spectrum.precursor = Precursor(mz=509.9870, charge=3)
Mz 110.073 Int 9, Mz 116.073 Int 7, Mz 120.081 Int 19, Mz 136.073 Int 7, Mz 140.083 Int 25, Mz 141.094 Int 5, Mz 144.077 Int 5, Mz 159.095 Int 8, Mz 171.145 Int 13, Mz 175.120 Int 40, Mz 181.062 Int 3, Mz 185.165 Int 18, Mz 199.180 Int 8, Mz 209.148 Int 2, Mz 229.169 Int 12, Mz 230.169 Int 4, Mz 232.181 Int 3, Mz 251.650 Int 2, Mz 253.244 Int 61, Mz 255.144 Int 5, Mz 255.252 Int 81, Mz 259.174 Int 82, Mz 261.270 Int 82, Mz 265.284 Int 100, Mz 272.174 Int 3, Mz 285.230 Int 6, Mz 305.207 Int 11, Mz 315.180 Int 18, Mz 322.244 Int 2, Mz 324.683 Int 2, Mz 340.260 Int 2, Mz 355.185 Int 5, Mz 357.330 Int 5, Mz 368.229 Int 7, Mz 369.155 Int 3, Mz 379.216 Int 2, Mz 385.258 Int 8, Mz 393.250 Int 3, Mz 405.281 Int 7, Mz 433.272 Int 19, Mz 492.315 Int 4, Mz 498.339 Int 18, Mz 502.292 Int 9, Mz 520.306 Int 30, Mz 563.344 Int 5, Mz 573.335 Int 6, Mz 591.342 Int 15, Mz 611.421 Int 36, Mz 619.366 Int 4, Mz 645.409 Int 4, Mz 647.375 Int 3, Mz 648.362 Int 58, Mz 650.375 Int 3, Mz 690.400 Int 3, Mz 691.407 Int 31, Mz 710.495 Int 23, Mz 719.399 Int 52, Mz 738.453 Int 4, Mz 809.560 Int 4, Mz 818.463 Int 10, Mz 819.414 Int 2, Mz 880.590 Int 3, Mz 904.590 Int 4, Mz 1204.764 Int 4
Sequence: (tmtpro)-QSAGAVVIILPR
Reliability: high
Not ruled out: none found
Mods: a TMTpro tag on the N-terminus
Chemical formula: C63[13C]7H123N17[15N]2O18
Theoretical neutral mass: 1526.9469 Da
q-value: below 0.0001
Stretches of unproven order: none
Peak labels: 175.120 (y1), 272.174 (y2), 385.258 (y3), 498.339 (y4), 611.421 (y5), 710.495 (y6), 809.560 (y7), 405.281 (y7²⁺), 880.590 (y8), 433.272 (b1), 520.306 (b2), 591.342 (b3), 648.362 (b4), 719.399 (b5), 818.463 (b6), 255.144 (y2-NH3), 368.229 (y3-NH3), 502.292 (b2-H2O), 573.335 (b3-H2O), 492.315 (a2), 563.344 (a3), 691.407 (a5), 340.260 (int(IIL))

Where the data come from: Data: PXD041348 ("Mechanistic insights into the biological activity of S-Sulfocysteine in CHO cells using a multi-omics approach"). Source species: Cricetulus griseus. The sample: run type: fraction series; strain: CHO-K1 GS; material: cells; extract: tryptic peptides, high pH reversed-phase fraction; fraction: fraction 4. The protease used was trypsin. MS/MS acquired on timsTOF Pro.